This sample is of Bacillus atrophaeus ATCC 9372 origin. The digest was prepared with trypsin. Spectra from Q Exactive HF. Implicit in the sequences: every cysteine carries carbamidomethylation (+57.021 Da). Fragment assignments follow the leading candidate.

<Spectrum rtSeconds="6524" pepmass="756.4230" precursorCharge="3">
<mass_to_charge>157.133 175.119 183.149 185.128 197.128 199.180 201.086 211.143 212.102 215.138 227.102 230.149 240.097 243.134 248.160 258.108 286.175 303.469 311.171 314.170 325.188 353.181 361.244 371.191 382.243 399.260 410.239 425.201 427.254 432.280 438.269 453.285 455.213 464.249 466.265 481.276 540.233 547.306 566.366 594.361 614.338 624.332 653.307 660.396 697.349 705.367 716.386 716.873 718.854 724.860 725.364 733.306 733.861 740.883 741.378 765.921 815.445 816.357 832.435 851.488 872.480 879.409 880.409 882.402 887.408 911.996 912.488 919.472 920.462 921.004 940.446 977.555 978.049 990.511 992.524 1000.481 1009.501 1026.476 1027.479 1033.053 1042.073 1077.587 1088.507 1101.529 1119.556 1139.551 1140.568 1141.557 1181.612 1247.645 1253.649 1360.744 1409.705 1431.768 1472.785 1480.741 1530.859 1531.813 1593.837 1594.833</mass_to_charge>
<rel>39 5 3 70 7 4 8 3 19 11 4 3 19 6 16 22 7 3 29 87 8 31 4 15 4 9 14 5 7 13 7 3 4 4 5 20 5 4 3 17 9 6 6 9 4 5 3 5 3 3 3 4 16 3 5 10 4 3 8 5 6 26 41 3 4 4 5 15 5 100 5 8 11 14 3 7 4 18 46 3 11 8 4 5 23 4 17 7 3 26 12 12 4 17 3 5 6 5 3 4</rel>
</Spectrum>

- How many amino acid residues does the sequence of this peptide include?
  Length: 22 residues.

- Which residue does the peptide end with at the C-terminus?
  K, that is, lysine.

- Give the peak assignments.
  248.16: y2 +TK
361.24: y3 +I
432.28: y4 +A
547.31: y5 +D
660.40: y6 +L
832.44: y8 +GD
919.47: y9 +S
990.51: y10 +A
1119.56: y11 +E
1247.65: y12 +K
624.33: y12(2+)
1360.74: y13 +I
1431.77: y14 +A
716.39: y14(2+)
1530.86: y15 +V
765.92: y15(2+)
815.45: y16(2+) +V
872.48: y17(2+) +N
921.00: y18(2+) +P
977.56: y19(2+) +I
1042.07: y20(2+) +E
1077.59: y21(2+) +A
185.13: b2 +LA
314.17: b3 +E
427.25: b4 +I
230.15: y2-H2O
1101.53: y11-H2O
912.00: y18-H2O(2+)
912.49: y18-NH3(2+)
1033.05: y20-H2O(2+)
157.13: a2
286.18: a3
399.26: a4
183.15: internal-IP-CO
197.13: internal-IT-H2O
201.09: internal-AE
211.14: internal-IP
212.10: internal-PN
215.14: internal-IT
243.13: internal-EI
311.17: internal-PNV
325.19: internal-IPN
410.24: internal-PNVV
481.28: internal-PNVVA
594.36: internal-PNVVAI
978.05: y19(2+) 13C

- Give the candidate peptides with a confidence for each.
  LAEIPNVVAIKEASGDLDAITK (confident, 99%)
Apparently also in the isolation window: EQLIFPEIDYDK, 2+, precursor 755.38. Ions: b2 258.11, b3 371.19, y3 425.20, y4 540.23, y7 879.41, y8 1026.48